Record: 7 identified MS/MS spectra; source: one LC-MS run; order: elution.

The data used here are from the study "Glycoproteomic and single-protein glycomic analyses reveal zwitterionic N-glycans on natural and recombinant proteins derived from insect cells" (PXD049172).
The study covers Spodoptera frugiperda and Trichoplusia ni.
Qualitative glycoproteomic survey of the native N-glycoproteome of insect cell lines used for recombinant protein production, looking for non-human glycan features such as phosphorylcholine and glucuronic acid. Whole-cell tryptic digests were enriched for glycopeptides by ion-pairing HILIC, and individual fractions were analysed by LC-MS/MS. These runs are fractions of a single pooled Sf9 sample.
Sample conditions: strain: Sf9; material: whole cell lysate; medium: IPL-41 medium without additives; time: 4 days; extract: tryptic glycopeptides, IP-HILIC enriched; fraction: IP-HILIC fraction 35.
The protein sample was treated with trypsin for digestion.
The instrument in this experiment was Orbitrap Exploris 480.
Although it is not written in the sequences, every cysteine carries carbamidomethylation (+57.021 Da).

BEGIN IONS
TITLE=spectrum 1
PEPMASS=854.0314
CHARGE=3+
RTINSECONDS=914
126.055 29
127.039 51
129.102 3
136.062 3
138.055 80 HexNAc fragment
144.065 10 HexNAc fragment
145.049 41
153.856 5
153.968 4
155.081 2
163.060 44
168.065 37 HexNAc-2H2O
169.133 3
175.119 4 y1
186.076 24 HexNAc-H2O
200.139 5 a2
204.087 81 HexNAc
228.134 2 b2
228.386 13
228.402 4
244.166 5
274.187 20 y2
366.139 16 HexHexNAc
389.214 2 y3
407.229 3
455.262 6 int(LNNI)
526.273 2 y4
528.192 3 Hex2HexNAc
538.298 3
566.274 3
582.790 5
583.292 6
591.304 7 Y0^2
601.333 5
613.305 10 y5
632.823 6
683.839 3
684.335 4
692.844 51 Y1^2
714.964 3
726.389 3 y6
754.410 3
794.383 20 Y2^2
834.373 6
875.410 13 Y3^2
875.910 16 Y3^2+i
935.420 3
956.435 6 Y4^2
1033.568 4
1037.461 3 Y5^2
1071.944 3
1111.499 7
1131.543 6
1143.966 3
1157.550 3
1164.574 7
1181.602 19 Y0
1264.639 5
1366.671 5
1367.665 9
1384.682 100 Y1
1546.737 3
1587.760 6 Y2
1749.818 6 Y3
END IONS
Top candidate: NLNN(+1378.48)ISHDVR - fairly confident, 90%
Modifications: an N-glycan of composition HexNAc2Hex6 on N4
Measured neutral mass: 2559.072 Da

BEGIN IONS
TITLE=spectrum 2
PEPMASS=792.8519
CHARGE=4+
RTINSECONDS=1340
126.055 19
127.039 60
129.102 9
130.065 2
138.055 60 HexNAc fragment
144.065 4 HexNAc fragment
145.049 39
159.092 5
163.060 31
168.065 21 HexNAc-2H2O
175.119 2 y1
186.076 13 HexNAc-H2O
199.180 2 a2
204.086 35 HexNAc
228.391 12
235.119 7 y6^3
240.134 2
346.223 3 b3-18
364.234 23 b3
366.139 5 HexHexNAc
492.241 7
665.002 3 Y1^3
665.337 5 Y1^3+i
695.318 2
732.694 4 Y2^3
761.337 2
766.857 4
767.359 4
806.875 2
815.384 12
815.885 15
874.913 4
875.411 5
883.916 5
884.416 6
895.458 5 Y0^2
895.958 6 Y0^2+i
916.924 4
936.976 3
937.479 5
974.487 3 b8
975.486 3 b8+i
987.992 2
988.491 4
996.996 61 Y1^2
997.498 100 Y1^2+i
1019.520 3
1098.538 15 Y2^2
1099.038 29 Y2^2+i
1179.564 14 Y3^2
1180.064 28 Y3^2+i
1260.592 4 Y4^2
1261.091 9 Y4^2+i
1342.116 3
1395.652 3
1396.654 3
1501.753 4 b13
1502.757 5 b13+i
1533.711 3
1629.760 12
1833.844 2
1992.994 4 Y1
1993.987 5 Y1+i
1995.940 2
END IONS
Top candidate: LIHPHFNDLNKGDN(+1378.48)R - fairly confident, 90%
Modifications: an N-glycan of composition HexNAc2Hex6 on N14
Measured neutral mass: 3167.378 Da

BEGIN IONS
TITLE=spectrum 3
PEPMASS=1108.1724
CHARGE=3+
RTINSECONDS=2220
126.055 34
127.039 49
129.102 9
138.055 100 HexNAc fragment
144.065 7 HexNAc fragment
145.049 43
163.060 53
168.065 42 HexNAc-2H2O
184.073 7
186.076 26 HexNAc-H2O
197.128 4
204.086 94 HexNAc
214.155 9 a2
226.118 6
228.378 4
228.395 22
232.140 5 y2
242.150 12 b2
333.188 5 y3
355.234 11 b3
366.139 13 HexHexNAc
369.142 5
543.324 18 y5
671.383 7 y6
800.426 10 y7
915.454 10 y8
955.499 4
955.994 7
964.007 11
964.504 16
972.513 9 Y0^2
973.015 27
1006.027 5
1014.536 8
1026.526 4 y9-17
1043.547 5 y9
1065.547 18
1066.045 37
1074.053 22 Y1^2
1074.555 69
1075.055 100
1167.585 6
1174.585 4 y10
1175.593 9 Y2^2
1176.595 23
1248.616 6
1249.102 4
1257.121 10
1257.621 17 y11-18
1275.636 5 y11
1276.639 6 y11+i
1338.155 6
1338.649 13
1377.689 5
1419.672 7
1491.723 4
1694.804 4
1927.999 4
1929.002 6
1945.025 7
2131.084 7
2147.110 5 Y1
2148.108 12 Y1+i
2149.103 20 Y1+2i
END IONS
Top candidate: QLLVN(+1378.48)TTMKDEQPLTGR - fairly confident, 90%
Modifications: an N-glycan of composition HexNAc2Hex6 on N5
Measured neutral mass: 3321.495 Da

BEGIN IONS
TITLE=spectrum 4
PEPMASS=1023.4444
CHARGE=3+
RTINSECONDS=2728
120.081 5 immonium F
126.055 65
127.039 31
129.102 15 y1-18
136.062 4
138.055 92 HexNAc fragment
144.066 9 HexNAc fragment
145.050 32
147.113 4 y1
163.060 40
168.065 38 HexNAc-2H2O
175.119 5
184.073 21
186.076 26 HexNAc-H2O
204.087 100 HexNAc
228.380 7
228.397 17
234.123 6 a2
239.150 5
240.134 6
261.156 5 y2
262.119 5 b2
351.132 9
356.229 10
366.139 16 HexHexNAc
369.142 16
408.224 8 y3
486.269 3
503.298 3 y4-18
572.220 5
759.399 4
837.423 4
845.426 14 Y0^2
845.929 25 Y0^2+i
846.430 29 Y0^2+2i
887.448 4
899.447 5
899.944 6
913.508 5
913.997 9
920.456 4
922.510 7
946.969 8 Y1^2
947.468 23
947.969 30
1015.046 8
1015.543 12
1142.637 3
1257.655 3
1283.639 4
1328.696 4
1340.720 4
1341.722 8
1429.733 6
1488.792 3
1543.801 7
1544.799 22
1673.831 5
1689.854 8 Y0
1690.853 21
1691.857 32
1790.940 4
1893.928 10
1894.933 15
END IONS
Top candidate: N(+1378.48)FTADYDKTLIFNK - fairly confident, 90%
Modifications: an N-glycan of composition HexNAc2Hex6 on N1
Measured neutral mass: 3067.311 Da

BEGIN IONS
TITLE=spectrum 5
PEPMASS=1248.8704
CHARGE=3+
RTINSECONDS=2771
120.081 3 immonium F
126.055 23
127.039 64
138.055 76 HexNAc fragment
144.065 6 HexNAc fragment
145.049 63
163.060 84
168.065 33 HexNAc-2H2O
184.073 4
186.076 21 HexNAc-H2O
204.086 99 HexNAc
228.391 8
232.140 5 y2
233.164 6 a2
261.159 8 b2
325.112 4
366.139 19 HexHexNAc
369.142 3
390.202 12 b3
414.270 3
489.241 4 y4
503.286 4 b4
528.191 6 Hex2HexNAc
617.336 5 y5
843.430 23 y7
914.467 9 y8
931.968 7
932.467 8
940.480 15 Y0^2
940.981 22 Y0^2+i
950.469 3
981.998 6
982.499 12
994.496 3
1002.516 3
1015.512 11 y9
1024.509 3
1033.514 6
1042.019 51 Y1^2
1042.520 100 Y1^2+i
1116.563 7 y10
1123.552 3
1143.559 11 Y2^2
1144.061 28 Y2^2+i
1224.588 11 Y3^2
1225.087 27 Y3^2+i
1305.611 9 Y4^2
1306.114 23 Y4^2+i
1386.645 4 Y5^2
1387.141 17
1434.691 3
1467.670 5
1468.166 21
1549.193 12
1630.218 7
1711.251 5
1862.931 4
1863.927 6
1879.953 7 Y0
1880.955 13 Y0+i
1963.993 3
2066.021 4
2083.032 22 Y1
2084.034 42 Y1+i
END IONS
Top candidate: IFELFN(+1864.63)TTAPEKQEGR - fairly confident, 90%
Modifications: an N-glycan of composition HexNAc2Hex9 on N6
Measured neutral mass: 3743.589 Da

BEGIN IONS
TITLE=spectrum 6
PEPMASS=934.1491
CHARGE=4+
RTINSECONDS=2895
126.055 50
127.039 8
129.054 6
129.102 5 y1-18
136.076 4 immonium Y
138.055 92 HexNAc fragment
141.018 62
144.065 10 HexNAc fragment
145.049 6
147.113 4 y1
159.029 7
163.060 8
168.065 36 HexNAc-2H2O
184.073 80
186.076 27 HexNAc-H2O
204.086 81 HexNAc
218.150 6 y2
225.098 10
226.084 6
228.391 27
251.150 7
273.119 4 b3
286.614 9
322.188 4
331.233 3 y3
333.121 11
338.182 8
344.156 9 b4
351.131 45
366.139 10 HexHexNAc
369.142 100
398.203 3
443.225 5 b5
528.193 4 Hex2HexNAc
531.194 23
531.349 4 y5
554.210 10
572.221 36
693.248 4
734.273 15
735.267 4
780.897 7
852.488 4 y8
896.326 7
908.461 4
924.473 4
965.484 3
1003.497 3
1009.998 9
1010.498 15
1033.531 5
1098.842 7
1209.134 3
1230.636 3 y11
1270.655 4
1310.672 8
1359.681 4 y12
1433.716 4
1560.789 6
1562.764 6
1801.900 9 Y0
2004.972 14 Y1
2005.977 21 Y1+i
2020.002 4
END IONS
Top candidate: GTNAVEYTNSSFSLLAK plus an N-glycan near 1931 Da; its composition is open, taking the precursor as the M+1 isotope peak - fairly confident, 90%
Measured neutral mass: 3732.567 Da

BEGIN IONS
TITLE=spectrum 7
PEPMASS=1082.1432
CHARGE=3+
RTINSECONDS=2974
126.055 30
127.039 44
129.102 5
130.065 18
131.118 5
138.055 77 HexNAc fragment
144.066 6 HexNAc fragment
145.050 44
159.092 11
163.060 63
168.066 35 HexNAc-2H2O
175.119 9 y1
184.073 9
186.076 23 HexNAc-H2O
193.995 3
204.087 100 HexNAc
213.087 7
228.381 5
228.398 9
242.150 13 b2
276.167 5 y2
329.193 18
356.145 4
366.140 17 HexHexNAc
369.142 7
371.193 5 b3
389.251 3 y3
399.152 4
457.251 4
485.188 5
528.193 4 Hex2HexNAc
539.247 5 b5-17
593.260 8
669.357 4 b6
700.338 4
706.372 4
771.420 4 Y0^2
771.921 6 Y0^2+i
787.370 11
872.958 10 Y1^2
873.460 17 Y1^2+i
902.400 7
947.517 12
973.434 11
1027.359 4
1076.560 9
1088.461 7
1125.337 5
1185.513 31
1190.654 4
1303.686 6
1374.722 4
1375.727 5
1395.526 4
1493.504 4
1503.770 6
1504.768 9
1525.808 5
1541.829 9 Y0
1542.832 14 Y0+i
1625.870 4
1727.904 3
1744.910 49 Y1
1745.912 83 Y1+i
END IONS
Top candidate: LQEANLEGALN(+1702.58)LTR - fairly confident, 90%
Modifications: an N-glycan of composition HexNAc2Hex8 on N11
Measured neutral mass: 3243.408 Da